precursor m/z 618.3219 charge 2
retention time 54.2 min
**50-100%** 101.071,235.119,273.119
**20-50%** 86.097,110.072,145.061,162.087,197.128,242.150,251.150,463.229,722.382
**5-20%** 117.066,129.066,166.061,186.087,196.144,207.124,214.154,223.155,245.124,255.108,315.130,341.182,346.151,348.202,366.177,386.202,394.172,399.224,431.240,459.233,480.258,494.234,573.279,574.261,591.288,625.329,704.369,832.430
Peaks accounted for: y5 (625.329), y6 +P (722.382), b2 +SG (145.061), b3 +Q (273.119), b4 +I (386.202), y2-H2O (242.150), y6-H2O (704.369), y7-H2O (832.430), b3-H2O (255.108), b7-NH3²⁺ (366.177), a2 (117.066), a3 (245.124), internal-PHL (348.202), internal-PHLD (463.229), internal-HLDQ (494.234), internal-PHLDQ (591.288), imm L/I (86.097), imm Q (101.071), imm H (110.072)
Best match: SGQIQPHLDQL [almost certain, 99%]
Formula: C53H86N16O18
Calculated monoisotopic mass: 1234.6306 Da
Error: -1.1 ppm
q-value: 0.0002
Source protein: tRNA-aminoacylation cofactor ARC1 (ARC1, P46672)
Protein positions: 37-47
Organism: Saccharomyces cerevisiae
Neutral mass: 1234.629 Da
Peptide ends: one end was not made by the enzyme
Order not shown by the fragments: S1-G2, H7-L11

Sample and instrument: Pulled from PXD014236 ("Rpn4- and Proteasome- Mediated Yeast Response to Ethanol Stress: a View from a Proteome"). Material from Saccharomyces cerevisiae was analysed. Conditions of this sample: medium: YPD. The proteins underwent trypsin digestion. Which instrument? Q Exactive HF.